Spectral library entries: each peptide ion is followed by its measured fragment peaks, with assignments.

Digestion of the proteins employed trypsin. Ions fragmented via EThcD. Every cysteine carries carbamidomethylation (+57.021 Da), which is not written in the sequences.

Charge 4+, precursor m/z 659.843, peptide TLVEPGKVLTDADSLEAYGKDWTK
178.316 ; intensité 100
178.323 ; intensité 19
215.139 ; intensité 15 [b(2)]
331.234 ; intensité 18 [c(3)]
513.266 ; intensité 12
614.349 ; intensité 14 [c(6)]
614.963 ; intensité 29
641.314 ; intensité 20 [z(11) 2+]
653.671 ; intensité 23
695.836 ; intensité 10
698.830 ; intensité 10 [z(12) 2+]
732.375 ; intensité 8
733.843 ; intensité 14 [y(13)-NH3 2+]
734.346 ; intensité 17 [z(13) 2+]
742.445 ; intensité 14 [c(7)]
769.867 ; intensité 11
770.368 ; intensité 13
791.860 ; intensité 19 [z(14) 2+]
808.076 ; intensité 18 [y(22) 3+]
840.432 ; intensité 10 [z(23) 3+]
843.452 ; intensité 17 [c(16) 2+]
859.782 ; intensité 13
898.926 ; intensité 10 [z(16) 2+]
948.460 ; intensité 16 [z(17) 2+]
948.961 ; intensité 21 [z(17) 2+ 13C]
952.464 ; intensité 9 [z(8)]
960.499 ; intensité 14 [c(18) 2+]
989.014 ; intensité 34 [c(19) 2+]
990.517 ; intensité 37
1012.508 ; intensité 27 [z(18) 2+]
1041.010 ; intensité 9 [z(19) 2+]
1053.059 ; intensité 27 [c(20) 2+]
1053.559 ; intensité 38 [c(20) 2+ 13C]
1055.645 ; intensité 25 [c(10)]
1101.598 ; intensité 8
1110.569 ; intensité 11 [c(21) 2+]
1154.067 ; intensité 39 [z(21) 2+]
1203.610 ; intensité 28 [c(22) 2+]
1254.133 ; intensité 16 [c(23) 2+]
1356.734 ; intensité 21 [c(13)]
ID confidence: 99%